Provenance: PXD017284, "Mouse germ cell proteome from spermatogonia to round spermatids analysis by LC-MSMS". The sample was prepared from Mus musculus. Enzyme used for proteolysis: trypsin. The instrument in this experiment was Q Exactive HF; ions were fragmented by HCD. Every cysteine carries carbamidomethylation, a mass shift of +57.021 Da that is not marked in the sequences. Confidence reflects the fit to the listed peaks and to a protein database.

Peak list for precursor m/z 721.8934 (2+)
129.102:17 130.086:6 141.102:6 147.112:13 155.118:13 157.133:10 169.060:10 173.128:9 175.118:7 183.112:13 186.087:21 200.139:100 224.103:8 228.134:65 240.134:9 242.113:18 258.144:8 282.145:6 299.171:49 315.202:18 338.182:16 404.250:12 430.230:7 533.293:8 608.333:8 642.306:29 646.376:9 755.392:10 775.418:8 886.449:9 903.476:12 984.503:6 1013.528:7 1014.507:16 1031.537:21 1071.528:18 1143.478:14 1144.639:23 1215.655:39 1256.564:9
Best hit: NIAIQQELEKEK [99%]
Elemental formula: C62H107N17O22 | Monoisotopic mass: 1441.7777 Da | Matched intensity: 60% | Cleavages seen: 9 of 11 | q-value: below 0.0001 | Source protein: STAM-binding protein (Stambp, Q9CQ26) | Residues: 135-146 | Species: Mus musculus | Order not fixed by the main ion series: N1-I2, K10-E11
Annotation:
147.112,y1+
404.250,y3+
533.293,y4+
646.376,y5+
775.418,y6+
903.476,y7+
1031.537,y8+
1215.655,y10+
608.333,y10++
228.134,b2+
299.171,b3+
129.102,y1-H2O+
130.086,y1-NH3+
258.144,y2-H2O+
886.449,y7-NH3+
1013.528,y8-H2O+
1014.507,y8-NH3+
282.145,b3-NH3+
200.139,a2+